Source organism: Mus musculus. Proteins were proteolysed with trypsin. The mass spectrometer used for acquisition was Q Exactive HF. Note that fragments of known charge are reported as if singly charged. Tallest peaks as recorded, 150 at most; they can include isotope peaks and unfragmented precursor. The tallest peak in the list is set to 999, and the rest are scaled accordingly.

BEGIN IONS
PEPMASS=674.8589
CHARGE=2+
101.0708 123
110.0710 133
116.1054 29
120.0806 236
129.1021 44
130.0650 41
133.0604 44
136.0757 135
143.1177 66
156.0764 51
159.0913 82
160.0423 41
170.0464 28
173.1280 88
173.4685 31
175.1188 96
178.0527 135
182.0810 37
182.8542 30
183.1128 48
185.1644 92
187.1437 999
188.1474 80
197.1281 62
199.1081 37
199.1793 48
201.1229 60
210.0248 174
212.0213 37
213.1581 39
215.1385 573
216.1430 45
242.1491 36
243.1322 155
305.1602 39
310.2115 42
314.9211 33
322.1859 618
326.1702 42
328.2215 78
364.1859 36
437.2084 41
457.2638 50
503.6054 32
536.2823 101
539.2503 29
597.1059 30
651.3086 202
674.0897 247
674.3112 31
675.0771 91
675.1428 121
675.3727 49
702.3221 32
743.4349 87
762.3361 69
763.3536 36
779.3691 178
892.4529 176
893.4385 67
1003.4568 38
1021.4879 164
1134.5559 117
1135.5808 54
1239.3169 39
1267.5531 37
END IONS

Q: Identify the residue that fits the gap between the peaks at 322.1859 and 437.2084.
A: Here the gap is 115.0225, a match for aspartate (D) with its residue mass of 115.0269.

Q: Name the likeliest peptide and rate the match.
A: TLLELQDVDFR (near certain, 99%)

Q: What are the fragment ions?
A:
175.12  y1
322.19  y2
437.21  y3
536.28  y4
651.31  y5
779.37  y6
892.45  y7
1021.49  y8
215.14  b2
328.22  b3
457.26  b4
305.16  y2-NH3
762.34  y6-NH3
197.13  b2-H2O
310.21  b3-H2O
187.14  a2
242.15  internal LQ
243.13  internal LE
101.07  immonium Q
120.08  immonium F
188.15  a2 iso1
216.14  b2 iso1

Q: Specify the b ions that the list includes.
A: b2, b3 and b4.

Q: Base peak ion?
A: Identity of m/z 187.1437: a2 - the first 2 residues (TL), charge 1+, minus CO.